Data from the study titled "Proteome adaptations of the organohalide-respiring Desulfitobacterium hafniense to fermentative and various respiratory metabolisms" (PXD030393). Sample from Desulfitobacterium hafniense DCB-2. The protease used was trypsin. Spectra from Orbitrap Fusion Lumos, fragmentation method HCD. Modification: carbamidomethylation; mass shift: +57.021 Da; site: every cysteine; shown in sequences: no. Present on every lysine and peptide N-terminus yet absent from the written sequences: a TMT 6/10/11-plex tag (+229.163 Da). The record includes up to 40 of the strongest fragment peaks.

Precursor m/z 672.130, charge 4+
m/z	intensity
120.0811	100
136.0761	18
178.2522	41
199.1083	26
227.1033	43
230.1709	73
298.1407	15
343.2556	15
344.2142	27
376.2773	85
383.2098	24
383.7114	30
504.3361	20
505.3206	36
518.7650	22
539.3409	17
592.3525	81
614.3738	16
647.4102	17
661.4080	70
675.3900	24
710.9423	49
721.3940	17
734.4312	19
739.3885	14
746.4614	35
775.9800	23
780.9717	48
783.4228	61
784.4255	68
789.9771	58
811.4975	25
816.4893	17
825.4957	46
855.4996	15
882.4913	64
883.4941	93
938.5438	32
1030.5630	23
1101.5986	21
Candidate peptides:
- LGVDLDRLPLVASAPEAM(ox)SEK	confident, 99%
Monoisotopic mass: 2684.4824 Da | Backbone bonds with an ion: 12 of 20 | From protein: Carbon monoxide dehydrogenase (Dhaf_3792, B8FRP8) | Location: 544-564 | Organism: Desulfitobacterium hafniense | Order not shown by the fragments: G2-D4, L5-L10, P15-E16
Explained peaks:
y1 376.28
y3 592.35
intact tag 230.17
b10(2+) 661.41
b13(2+) 789.98
b11(2+) 710.94
b13-18(2+) 780.97
b14(2+) 825.50
internal PE 227.10
y2 505.32
b12(2+) 746.46
b16(2+) 938.54
internal PE-28 199.11
y4-64 675.39
y7(2+) 518.77
b14-18(2+) 816.49
b4 614.37
internal APE 298.14
b1 343.26
y4 739.39